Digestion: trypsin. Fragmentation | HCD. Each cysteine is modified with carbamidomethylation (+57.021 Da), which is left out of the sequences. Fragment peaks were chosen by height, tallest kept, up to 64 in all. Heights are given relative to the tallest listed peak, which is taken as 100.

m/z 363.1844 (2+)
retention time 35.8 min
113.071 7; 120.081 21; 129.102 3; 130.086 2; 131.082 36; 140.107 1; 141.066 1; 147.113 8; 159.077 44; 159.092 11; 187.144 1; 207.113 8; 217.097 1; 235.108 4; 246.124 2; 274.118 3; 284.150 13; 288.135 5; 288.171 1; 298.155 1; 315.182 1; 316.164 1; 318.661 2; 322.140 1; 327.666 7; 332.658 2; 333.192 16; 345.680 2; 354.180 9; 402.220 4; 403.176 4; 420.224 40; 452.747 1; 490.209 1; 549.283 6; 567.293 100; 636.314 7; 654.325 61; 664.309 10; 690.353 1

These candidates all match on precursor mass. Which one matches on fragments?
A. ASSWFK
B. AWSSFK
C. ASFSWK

C
Matches among the b and y ions: 6 for A, 3 for B and 8 for C.

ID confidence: very high, 99%
Peak labels:
567.29: y4
654.33: y5
159.08: b2
420.22: y3
131.08: a2
120.08: imm. F
333.19: y2
284.15: y4++
159.09: imm. W
354.18: precursor-H2O++
147.11: y1
207.11: int SF-CO
636.31: y5-H2O
327.67: y5++
549.28: y4-H2O
288.14: b3-H2O
235.11: int SF
129.10: y1-H2O
274.12: int SW
130.09: y1-NH3
246.12: int SW-CO
318.66: y5-H2O++
217.10: int SF-H2O
316.16: y2-NH3
141.07: b2-H2O
322.14: int SFS
315.18: y2-H2O